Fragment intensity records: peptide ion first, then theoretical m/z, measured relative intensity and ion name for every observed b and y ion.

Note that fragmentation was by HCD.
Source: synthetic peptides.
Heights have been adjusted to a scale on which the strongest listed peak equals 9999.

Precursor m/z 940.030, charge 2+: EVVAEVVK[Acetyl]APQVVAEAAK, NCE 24
1551.874 | 400 (y15)
1480.837 | 1000 (y14)
1351.794 | 2099 (y13)
1252.726 | 5297 (y12)
1153.658 | 6298 (y11)
983.552 | 8500 (y10)
967.546 | 2400 (b9)
912.515 | 9999 (y9)
896.509 | 2300 (b8)
825.975 | 200 (y16^2+)
776.441 | 300 (y15^2+)
740.922 | 200 (y14^2+)
726.403 | 1999 (b7)
687.404 | 100 (y7)
676.401 | 200 (y13^2+)
627.335 | 4099 (b6)
626.867 | 300 (y12^2+)
588.335 | 500 (y6)
577.332 | 100 (y11^2+)
528.266 | 2900 (b5)
489.267 | 700 (y5)
418.230 | 300 (y4)
399.224 | 1500 (b4)
328.187 | 1000 (b3)
289.187 | 300 (y3)
229.118 | 600 (b2)
218.150 | 300 (y2)

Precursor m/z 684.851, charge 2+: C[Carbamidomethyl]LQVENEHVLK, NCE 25
1222.589 | 1800 (b10)
1208.663 | 500 (y10)
1109.504 | 2099 (b9)
1095.579 | 9999 (y9)
1010.436 | 1000 (b8)
967.521 | 9799 (y8)
868.452 | 7797 (y7)
739.410 | 2600 (y6)
630.292 | 500 (b5)
604.835 | 1500 (y10^2+)
555.256 | 500 (b9^2+)
548.293 | 2099 (y9^2+)
501.249 | 1800 (b4)
496.324 | 1200 (y4)
402.181 | 6401 (b3)
359.265 | 1200 (y3)
274.122 | 6201 (b2)
260.197 | 2099 (y2)
147.113 | 1600 (y1)

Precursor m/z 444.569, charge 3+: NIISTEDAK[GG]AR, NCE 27
991.480 | 6601 (y8)
904.448 | 5898 (y7)
803.401 | 5698 (y6)
674.358 | 9999 (y5)
609.328 | 1200 (y10^2+)
559.331 | 4699 (y4)
552.786 | 3999 (y9^2+)
543.775 | 1000 (b9^2+)
496.244 | 5698 (y8^2+)
488.294 | 3899 (y3)
452.728 | 4899 (y7^2+)
402.204 | 900 (y6^2+)
341.218 | 1800 (b3)
280.169 | 1100 (y4^2+)
246.156 | 3899 (y2)
244.651 | 400 (y3^2+)
228.134 | 5898 (b2)
175.119 | 1899 (y1)

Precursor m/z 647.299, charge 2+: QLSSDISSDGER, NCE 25
1165.533 | 400 (y11)
1052.449 | 6801 (y10)
965.417 | 1899 (y9)
878.385 | 2099 (y8)
763.358 | 3300 (y7)
650.274 | 9999 (y6)
644.325 | 300 (b6)
583.270 | 200 (y11^2+)
563.242 | 2300 (y5)
531.241 | 400 (b5)
526.728 | 400 (y10^2+)
483.212 | 200 (y9^2+)
476.210 | 600 (y4)
416.214 | 100 (b4)
382.183 | 200 (y7^2+)
361.183 | 1800 (y3)
329.182 | 600 (b3)
242.150 | 2900 (b2)
175.119 | 400 (y1)

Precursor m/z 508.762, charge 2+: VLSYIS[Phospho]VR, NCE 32
917.449 | 1400 (y7)
804.365 | 8500 (y6)
717.333 | 1700 (y5)
554.270 | 1100 (y4)
441.186 | 1300 (y3)
359.170 | 200 (y5^2+)
300.192 | 1400 (b3)
274.187 | 3501 (y2)
213.160 | 9999 (b2)
175.119 | 2900 (y1)

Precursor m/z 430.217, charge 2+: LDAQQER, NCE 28
746.343 | 8998 (y6)
631.316 | 9999 (y5)
560.279 | 2600 (y4)
432.220 | 3401 (y3)
316.162 | 800 (y5^2+)
304.162 | 800 (y2)
300.155 | 500 (b3)
229.118 | 4699 (b2)
175.119 | 800 (y1)

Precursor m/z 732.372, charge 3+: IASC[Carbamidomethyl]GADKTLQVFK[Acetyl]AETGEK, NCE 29
1392.737 | 800 (y12)
1291.689 | 800 (y11)
1244.630 | 600 (b12)
1178.605 | 1800 (y10)
1145.562 | 1000 (b11)
1050.547 | 4199 (y9)
1041.512 | 5097 (y19^2+)
1017.503 | 1100 (b10)
1005.994 | 9999 (y18^2+)
962.478 | 2700 (y17^2+)
951.478 | 8398 (y8)
904.419 | 1300 (b9)
882.462 | 4699 (y16^2+)
853.952 | 700 (y15^2+)
818.433 | 1000 (y14^2+)
804.410 | 5600 (y7)
760.920 | 1000 (y13^2+)
634.304 | 6699 (y6)
573.285 | 1300 (b11^2+)
563.267 | 2099 (y5)
525.777 | 600 (y9^2+)
476.243 | 2400 (y8^2+)
434.225 | 2800 (y4)
432.191 | 200 (b4)
402.709 | 400 (y7^2+)
333.177 | 1600 (y3)
276.155 | 200 (y2)
272.160 | 1200 (b3)
185.128 | 5497 (b2)
147.113 | 1400 (y1)

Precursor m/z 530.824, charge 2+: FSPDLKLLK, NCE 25
914.535 | 200 (b8)
913.572 | 300 (y8)
826.540 | 3701 (y7)
729.487 | 300 (y6)
614.460 | 300 (y5)
501.376 | 100 (y4)
457.289 | 1400 (y8^2+)
413.773 | 9999 (y7^2+)
235.108 | 1800 (b2)
147.113 | 200 (y1)